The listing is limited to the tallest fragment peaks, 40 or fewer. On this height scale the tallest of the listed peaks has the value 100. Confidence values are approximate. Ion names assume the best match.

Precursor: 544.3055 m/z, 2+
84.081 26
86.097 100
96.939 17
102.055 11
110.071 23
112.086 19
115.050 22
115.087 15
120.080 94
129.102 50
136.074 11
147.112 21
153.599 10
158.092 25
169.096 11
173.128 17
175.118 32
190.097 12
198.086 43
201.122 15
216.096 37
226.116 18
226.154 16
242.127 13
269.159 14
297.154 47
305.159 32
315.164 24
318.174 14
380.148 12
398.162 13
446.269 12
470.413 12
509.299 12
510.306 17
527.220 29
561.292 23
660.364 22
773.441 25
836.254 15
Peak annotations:
ion	m/z
imm K-NH3	84.081
imm L/I	86.097
b1+	115.050
y1-H2O+	129.102
y1+	147.112
int(TV-CO)	173.128
b2-H2O+	198.086
int(TV)	201.122
b2+	216.096
b3-H2O+	297.154
b3+	315.164
y3+	318.174
y4+	446.269
b5-H2O+	509.299
y5+	561.292
y6+	660.364
y7+	773.441
Candidate: [Carbamyl]-ATVIVDKNGK
ID confidence: likely
Observed mass: 1086.596 Da

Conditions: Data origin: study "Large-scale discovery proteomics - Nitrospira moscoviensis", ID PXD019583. The specimen is from Nitrospira moscoviensis. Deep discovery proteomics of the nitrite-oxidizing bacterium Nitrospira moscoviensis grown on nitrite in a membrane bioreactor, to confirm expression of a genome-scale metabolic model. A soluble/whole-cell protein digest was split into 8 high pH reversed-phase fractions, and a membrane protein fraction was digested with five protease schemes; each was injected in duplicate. The sample: run type: fraction series; strain: M-1; genome: NZ_CP011801.1; material: cells; medium: NOB mineral salts medium with nitrite; setting: membrane bioreactor, steady state; extract: soluble protein fraction, high pH reversed-phase fractionated; fraction: high pH fraction 2. The enzyme used for digestion was trypsin. Run on Q Exactive.